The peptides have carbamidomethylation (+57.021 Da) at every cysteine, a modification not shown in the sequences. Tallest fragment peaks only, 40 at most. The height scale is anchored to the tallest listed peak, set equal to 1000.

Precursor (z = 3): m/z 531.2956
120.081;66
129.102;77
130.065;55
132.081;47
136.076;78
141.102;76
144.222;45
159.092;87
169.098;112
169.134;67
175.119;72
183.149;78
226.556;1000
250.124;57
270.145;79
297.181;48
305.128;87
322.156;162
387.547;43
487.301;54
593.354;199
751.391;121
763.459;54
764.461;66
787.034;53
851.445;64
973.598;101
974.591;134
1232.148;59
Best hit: WYPATPLGLPHALR (probable)
Modified residues: none
Formula: C77H114N20O17
Monoisotopic mass: 1590.8671 Da
Error: -1.3 ppm
Explained intensity: 29%
Cleavages seen: 4 of 13
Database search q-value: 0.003
Source protein: Putative monooxygenase (DAEQUDRAFT_724499, A0A165RTF9)
Location: 375-388
Measured neutral mass: 1590.865 Da
Matched peaks:
136.076: Y immonium
159.092: W immonium
175.119: y1
270.145: int(PAT)
297.181: y5^2+
322.156: a2
487.301: y9^2+
593.354: y5
763.459: y7
973.598: y9

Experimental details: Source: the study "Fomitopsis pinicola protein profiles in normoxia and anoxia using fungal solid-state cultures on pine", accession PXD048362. In terms of species, the sample is from Fomitopsis pinicola. Proteins were proteolysed with trypsin. Instrument | Orbitrap Exploris 480.